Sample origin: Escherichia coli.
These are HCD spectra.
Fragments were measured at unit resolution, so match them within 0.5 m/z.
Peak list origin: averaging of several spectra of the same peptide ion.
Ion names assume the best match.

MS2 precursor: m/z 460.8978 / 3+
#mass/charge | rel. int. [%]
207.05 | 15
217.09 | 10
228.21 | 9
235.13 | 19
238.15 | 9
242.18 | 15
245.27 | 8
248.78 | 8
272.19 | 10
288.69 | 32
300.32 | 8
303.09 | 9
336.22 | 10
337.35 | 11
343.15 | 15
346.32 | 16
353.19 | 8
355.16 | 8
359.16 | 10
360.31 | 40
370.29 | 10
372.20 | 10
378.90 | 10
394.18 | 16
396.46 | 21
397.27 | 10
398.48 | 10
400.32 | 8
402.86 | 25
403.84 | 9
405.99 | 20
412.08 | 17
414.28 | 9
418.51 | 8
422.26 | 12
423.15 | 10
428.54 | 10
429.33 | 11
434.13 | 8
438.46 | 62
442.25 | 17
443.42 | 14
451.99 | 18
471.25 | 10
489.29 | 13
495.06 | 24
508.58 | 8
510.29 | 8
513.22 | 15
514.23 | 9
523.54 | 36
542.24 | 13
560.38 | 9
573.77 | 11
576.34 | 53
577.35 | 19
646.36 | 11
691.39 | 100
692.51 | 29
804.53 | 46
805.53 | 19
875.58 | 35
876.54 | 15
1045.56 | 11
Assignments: 691.39 = y6 | 438.46 = y8++ | 576.34 = y5 | 804.53 = y7 | 360.31 = y3 | 523.54 = y10++ | 875.58 = y8 | 288.69 = y5++ or b6++ | 692.51 = y6 isotope | 402.86 = y7++ | 495.06 = y9++ | 235.13 = b2 | 876.54 = y8 isotope | 489.29 = y4 | 1045.56 = y10 | 217.09 = b2-H2O | 336.22 = b3
ID: M(+15.99)STGLALDSEGKR [very strong, 99%]
Modifications: oxidation on M1
Formula: C55H97N17O22S